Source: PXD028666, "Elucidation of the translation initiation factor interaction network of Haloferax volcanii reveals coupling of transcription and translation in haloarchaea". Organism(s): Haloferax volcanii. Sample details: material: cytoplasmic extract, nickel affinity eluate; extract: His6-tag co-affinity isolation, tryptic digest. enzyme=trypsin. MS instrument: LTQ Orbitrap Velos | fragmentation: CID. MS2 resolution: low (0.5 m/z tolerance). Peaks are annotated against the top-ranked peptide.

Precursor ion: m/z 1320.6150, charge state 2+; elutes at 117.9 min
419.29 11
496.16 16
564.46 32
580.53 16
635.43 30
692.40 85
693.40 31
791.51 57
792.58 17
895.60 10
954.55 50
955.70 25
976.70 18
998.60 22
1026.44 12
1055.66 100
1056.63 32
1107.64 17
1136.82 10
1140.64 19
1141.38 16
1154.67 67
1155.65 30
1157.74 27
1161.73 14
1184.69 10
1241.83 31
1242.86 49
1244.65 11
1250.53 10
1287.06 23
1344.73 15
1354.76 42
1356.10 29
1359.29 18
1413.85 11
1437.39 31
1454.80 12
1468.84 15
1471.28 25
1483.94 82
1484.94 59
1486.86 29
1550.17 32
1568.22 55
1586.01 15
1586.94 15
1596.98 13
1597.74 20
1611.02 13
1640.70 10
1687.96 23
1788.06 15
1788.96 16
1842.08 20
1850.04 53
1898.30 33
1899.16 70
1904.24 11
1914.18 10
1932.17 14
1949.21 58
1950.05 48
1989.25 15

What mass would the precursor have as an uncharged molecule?
With 1.00728 as the proton mass, (m/z − 1.00728) × 2 = 2639.215 Da.

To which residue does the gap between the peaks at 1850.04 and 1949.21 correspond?
Gap 99.17: valine (V), residue mass 99.07.

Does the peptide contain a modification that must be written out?
Modifications to report: none.

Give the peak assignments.
y4 564.46
y5 635.43
y6 692.40
y7 791.51
y8 954.55
y9 1055.66
y10 1154.67
y11 1241.83
y12 1354.76
y13 1483.94
y14 1596.98
y17 1898.30
b12 1157.74
b15 1486.86
b16 1586.01
b18 1850.04
b19 1949.21
y10-H2O 1136.82
b11-H2O 1026.44
b15-H2O 1468.84
y6 M+1 693.40
y7 M+1 792.58
y8 M+1 955.70
y9 M+1 1056.63
y10 M+1 1155.65
y13 M+1 1484.94
b16 M+1 1586.94
b19 M+1 1950.05

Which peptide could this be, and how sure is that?
AAEGDGEIGDEIELSVTYVGAPEYR
Conf.: secure